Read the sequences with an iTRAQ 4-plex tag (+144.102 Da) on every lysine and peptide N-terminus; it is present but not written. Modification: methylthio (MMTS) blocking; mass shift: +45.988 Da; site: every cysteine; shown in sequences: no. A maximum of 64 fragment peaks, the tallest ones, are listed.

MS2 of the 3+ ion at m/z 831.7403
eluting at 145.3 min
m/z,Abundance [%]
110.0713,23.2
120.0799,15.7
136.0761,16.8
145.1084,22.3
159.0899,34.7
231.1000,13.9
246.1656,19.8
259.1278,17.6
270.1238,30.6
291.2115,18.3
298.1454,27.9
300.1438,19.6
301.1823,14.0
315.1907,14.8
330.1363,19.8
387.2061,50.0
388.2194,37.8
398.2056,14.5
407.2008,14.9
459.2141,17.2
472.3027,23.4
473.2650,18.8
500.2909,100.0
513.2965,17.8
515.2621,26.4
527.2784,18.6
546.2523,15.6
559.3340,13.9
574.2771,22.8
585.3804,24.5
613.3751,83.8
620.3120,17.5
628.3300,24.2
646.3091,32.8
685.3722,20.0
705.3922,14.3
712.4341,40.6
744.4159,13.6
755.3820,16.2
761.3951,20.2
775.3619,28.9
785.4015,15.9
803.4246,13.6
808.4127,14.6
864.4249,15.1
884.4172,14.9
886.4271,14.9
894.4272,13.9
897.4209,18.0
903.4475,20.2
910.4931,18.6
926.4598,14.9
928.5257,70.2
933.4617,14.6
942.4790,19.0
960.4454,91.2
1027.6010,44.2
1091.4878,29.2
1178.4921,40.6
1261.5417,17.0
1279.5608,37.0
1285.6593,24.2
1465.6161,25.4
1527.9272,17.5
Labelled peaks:
646.3091  y6
775.3619  y7
960.4454  y9
1091.4878  y10
546.2523  y10²⁺
1178.4921  y11
1279.5608  y12
1465.6161  y13
387.2061  b3
500.2909  b4
613.3751  b5
712.4341  b6
928.5257  b8
1027.6010  b9
1261.5417  y12-H2O
472.3027  a4
585.3804  a5
159.0899  immonium W
145.1084  whole tag
Hits:
1) GANLIVTDVWTSMGQEEEAAAR isolated at M+1, 90%
PTMs: only the fixed ones
Matched intensity: 49%
Backbone bonds with an ion: 12 of 21
Precursor neutral mass: 2492.199 Da (M+1 peak)
Order not shown by the fragments: G1-N3, T7-D8, G14-Q15, E17-R22

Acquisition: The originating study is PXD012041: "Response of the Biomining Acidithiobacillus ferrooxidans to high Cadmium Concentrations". The sample was sourced from Acidithiobacillus ferrooxidans ATCC 53993. The sample: strain: ATCC 53993; material: cells; itraq mix: control (114), adapted to 100 mM CdSO4 (115), 60 min shock in 75 mM CdSO4 (116). Peptides were generated by digestion with trypsin. Spectrometer: TripleTOF 5600.